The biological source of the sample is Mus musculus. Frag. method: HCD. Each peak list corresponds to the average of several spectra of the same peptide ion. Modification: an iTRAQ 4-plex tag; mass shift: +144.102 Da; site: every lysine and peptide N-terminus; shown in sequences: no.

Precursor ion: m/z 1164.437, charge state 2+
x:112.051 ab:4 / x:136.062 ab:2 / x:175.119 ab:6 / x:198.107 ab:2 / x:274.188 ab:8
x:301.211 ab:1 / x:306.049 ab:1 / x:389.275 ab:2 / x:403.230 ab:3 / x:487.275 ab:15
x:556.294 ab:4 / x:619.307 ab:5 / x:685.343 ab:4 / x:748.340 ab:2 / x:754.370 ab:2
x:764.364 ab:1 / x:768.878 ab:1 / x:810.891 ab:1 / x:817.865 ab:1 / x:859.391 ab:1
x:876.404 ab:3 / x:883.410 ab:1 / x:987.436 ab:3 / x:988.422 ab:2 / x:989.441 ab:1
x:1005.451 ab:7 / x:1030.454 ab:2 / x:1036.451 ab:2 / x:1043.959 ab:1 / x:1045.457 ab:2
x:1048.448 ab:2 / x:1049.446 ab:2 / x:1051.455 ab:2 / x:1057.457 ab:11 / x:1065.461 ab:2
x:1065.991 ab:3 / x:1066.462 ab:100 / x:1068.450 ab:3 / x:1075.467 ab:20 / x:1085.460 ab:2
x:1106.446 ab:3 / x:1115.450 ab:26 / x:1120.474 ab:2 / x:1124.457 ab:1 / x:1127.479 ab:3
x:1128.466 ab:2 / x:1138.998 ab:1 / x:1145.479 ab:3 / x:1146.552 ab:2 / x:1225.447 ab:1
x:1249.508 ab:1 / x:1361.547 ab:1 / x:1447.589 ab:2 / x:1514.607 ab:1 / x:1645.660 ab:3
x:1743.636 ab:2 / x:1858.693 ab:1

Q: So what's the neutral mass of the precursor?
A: 2326.859 Da, which is the difference m/z − 1.00728 multiplied by 2.

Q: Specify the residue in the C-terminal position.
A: Arginine (R)

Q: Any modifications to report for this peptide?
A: Yes. What should be reported: phosphorylation on S4 and phosphorylation on S6.

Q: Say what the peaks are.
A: 1115.450 [parent-H3PO4 2+], 487.275 [b3], 274.188 [y2], 1005.451 [y8], 175.119 [y1], 619.307 [y5], 685.343 [b5-H3PO4], 556.294 [b4-H3PO4], 987.436 [y8-H2O], 403.230 [y3], 876.404 [y7], 988.422 [y8-NH3], 748.340 [y6], 1743.636 [y14-H3PO4], 1447.589 [y12-H3PO4], 1120.474 [y9], 1249.508 [y10], 1225.447 [b9-H3PO4], 301.211 [b1], 989.441 [y8-NH3 isotope], 1361.547 [y11-NH3]

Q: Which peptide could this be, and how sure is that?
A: RADS[Phospho]ES[Phospho]EEDEQESEEVR
Confidence in the match: near certain, 99%